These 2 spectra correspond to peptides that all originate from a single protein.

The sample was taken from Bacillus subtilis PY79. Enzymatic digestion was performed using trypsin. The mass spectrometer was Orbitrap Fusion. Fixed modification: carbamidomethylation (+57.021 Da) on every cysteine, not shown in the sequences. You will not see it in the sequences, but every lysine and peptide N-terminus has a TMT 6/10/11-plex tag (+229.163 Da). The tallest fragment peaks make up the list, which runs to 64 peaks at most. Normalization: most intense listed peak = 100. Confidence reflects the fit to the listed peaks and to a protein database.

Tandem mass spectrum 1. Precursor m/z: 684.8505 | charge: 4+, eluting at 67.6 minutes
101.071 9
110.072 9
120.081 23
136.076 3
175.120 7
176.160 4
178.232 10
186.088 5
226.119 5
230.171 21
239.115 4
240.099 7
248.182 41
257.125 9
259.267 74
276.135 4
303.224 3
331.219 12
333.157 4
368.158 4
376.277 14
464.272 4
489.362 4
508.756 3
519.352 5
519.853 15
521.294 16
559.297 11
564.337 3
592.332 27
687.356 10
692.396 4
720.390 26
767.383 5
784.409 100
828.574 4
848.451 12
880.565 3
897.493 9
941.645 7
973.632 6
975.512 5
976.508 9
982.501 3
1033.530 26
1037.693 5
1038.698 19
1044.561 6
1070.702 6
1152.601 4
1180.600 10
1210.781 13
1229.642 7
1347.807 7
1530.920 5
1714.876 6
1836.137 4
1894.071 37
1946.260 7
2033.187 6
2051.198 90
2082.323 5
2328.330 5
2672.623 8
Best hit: SFGAQQQGFQQAGQFLPQANAGAR
How sure: very high, 99%
Fragment matches: 784.409 y8; 592.332 b4; 1033.530 b8; 720.390 b5; 120.081 F immonium; 230.171 whole tag; 521.294 b3; 848.451 b6; 559.297 y6; 687.356 y7; 1180.600 b9; 101.071 Q immonium; 976.508 b7; 897.493 y9; 257.125 int(GAQ); 175.120 y1; 1229.642 y12; 1044.561 y10; 767.383 y8-NH3; 333.157 int(QGF); 692.396 a5; 276.135 int(FGA); 464.272 b2; 1152.601 a9; 564.337 a4

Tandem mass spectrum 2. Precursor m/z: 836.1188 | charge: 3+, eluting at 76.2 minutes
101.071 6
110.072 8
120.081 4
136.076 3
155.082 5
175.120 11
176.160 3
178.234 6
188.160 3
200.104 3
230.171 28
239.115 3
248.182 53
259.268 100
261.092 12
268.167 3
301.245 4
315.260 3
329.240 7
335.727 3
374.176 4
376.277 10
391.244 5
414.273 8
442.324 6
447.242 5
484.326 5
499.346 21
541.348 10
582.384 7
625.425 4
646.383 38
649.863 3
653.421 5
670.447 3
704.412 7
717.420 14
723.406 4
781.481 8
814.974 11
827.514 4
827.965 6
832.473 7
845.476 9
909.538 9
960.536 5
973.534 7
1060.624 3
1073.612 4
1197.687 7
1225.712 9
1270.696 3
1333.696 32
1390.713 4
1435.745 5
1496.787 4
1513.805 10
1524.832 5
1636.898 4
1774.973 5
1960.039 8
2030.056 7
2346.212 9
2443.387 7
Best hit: VLGM[Oxidation]AQQVTPM[Dioxidation]IQQYGPLVR
How sure: high, 90%
Fragment matches: 646.383 b4; 1333.696 y11; 230.171 whole tag; 499.346 b3; 717.420 b5; 175.120 y1; 541.348 y5; 845.476 b6; 909.538 b7-CH4SO; 781.481 b6-CH4SO; 329.240 b1; 582.384 b4-CH4SO; 973.534 b7; 832.473 y7; 704.412 y6; 442.324 b2; 101.071 Q immonium; 484.326 y4; 653.421 b5-CH4SO; 960.536 y8; 1073.612 y9; 301.245 a1; 374.176 int(PM[Dioxidation]I); 136.076 Y immonium; 1270.696 b10; 268.167 int(GPL)

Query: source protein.
Uncharacterized protein YqfQ (yqfQ, P54474).

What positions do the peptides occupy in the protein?
SFGAQQQGFQQAGQFLPQANAGAR (37-60), VLGMAQQVTPMIQQYGPLVR (126-145).

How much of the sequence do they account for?
44 of its 247 residues (18%).